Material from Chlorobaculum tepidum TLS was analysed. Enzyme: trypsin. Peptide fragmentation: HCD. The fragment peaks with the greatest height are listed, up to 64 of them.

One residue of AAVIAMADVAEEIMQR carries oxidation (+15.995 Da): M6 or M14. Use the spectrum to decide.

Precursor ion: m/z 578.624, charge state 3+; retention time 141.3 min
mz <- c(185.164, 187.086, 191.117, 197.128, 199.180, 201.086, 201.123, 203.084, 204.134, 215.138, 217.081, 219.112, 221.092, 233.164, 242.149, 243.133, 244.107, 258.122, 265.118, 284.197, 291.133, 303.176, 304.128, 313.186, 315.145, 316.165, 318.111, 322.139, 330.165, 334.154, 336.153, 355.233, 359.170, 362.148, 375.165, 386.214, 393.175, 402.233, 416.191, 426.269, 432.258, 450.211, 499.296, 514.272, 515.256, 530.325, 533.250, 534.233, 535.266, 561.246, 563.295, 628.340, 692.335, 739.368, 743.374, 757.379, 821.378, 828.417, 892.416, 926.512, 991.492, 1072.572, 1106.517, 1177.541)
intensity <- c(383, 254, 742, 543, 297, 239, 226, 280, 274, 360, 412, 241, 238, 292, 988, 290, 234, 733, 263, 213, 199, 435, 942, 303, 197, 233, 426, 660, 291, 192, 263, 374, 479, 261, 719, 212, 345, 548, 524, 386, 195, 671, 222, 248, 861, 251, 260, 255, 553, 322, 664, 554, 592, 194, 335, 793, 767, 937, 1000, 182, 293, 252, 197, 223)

Assigned site M14: AAVIAMADVAEEIM[+15.9949]QR. y3 at 450.211, y6 at 821.378 and y7 at 892.416 can be explained by M14 but not by M6.

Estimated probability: 99%
Fragment assignments:
892.416  y7
242.149  b3
828.417  y7-CH4SO
757.379  y6-CH4SO
821.378  y6
450.211  y3
563.295  y4
692.335  y5
628.340  b7
303.176  y2
318.111  int. MAD
426.269  b5
355.233  b4
743.374  b8
991.492  y8
316.165  int. IAM
1177.541  y10
499.296  y4-CH4SO
284.197  int. AVI
386.214  y3-CH4SO
1106.517  y9